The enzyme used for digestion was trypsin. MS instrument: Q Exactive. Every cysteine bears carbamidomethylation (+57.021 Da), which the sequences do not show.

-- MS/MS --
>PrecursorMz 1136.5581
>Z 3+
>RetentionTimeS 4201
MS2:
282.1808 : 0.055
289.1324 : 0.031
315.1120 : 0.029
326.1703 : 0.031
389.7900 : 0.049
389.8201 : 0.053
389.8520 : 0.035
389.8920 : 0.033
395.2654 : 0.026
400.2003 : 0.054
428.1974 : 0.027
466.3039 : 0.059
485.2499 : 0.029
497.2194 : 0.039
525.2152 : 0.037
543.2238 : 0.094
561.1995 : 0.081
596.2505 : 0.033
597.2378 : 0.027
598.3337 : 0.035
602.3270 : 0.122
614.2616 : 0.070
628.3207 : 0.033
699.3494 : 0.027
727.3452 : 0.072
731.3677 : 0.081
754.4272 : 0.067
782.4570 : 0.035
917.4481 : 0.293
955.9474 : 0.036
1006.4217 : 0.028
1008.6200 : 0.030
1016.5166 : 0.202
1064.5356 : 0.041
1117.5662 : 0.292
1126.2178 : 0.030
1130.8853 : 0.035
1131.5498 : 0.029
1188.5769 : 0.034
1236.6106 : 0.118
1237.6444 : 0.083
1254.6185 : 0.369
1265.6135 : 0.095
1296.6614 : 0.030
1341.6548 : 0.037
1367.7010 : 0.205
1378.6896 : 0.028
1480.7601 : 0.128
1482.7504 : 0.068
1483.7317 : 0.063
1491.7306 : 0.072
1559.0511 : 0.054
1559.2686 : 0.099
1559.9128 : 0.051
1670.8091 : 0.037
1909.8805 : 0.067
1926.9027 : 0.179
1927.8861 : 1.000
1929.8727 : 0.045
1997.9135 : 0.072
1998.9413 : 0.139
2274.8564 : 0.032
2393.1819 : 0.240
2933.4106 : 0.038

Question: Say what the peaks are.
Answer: 282.1808 = internal-PLA, 289.1324 = internal-CK, 315.1120 = b3, 326.1703 = internal-PLD, 395.2654 = internal-PLAL, 400.2003 = a4, 428.1974 = b4, 466.3039 = internal-PLALA, 525.2152 = b5-H2O, 543.2238 = b5, 561.1995 = internal-PCTSD, 596.2505 = b6-H2O, 602.3270 = y6, 614.2616 = b6, 699.3494 = a7, 727.3452 = b7, 731.3677 = y7, 917.4481 = y8, 955.9474 = y17-NH3++, 1016.5166 = y9, 1117.5662 = y10, 1130.8853 = prec-NH3+++, 1188.5769 = y22-NH3++, 1236.6106 = y11-H2O, 1254.6185 = y11, 1296.6614 = b12, 1367.7010 = y12, 1480.7601 = b14, 1482.7504 = y13, 1670.8091 = y15, 1909.8805 = y17-H2O, 1927.8861 = y17, 1998.9413 = y18, 2393.1819 = y22

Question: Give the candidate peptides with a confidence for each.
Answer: CGPLDAICKPLALAPCTSDIHTVWEGAIGER
Match probability: 0.99

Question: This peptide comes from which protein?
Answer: NAD(P)-dependent alcohol dehydrogenase (adh, A0A0B7H1Q9, Treponema phagedenis), residues 22 to 52.

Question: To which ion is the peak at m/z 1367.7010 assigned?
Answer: m/z 1367.7010: y12, the last 12 residues (IHTVWEGAIGER), charge 1+.